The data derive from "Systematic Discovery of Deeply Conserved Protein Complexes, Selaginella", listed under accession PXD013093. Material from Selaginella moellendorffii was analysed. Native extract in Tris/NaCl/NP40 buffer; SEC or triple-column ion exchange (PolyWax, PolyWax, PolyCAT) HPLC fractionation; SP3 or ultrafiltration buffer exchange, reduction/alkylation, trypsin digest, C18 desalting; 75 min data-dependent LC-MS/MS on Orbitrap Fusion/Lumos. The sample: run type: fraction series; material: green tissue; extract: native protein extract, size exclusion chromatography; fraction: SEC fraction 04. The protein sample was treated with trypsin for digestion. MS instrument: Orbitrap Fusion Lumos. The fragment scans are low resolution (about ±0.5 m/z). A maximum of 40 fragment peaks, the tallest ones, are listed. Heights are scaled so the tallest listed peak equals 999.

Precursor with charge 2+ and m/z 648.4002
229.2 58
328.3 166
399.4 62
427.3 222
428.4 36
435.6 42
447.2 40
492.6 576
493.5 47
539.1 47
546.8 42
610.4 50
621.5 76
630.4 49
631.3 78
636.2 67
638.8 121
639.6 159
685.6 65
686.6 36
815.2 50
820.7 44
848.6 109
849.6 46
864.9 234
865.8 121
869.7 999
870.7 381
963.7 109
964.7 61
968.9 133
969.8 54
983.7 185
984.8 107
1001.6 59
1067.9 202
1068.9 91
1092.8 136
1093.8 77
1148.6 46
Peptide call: VEVVPSAAALVIK
Estimated probability: 0.90
Close rivals: none close
Molecular formula: C60H106N14O17
Theoretical neutral mass: 1294.7860 Da
Share of listed intensity explained: 51%
Order not shown by the fragments: V1-E2, P5-S6, A7-K13
Identified fragments: 685.6 = y7, 869.7 = y9, 435.6 = y9(2+), 968.9 = y10, 1067.9 = y11, 229.2 = b2, 328.3 = b3, 427.3 = b4, 399.4 = a4, 639.6 = precursor-H2O(2+), 428.4 = b4 iso1, 686.6 = y7 iso1, 870.7 = y9 iso1, 969.8 = y10 iso1, 1068.9 = y11 iso1